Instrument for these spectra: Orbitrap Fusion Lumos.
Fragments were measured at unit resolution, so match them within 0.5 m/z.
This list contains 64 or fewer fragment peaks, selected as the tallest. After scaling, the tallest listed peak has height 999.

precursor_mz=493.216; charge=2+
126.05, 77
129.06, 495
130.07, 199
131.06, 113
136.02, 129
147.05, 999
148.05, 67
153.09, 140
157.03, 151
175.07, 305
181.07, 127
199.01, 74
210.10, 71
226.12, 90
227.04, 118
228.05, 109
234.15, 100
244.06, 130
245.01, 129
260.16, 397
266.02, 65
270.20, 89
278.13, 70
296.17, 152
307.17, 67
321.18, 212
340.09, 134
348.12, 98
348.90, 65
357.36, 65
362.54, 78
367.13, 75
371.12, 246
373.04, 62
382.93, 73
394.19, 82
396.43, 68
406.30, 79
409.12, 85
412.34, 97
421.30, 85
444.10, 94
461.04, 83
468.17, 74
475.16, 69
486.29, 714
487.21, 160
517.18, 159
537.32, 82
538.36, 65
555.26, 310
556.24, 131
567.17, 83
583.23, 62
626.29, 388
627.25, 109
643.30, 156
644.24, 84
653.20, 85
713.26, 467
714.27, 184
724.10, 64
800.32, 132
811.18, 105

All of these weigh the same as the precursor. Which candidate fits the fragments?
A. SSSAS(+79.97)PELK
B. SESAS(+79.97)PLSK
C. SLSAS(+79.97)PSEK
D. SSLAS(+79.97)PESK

SSSAS(+79.97)PELK, choice A.

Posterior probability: 0.99
What each peak is: 129.06 [y1-H2O]; 147.05 [y1 or a2]; 157.03 [b2-H2O]; 175.07 [b2]; 234.15 [a3]; 244.06 [b3-H2O]; 260.16 [y2]; 278.13 [y5-H3PO4 2+]; 357.36 [y7-H3PO4 2+]; 406.30 [y7 2+]; 468.17 [y4-H2O]; 486.29 [y4]; 487.21 [y4 13C]; 555.26 [y5-H3PO4]; 556.24 [y5-H3PO4 13C]; 626.29 [y6-H3PO4]; 627.25 [y6-H3PO4 13C]; 653.20 [y5]; 713.26 [y7-H3PO4]; 714.27 [y7-H3PO4 13C]; 800.32 [y8-H3PO4]; 811.18 [y7]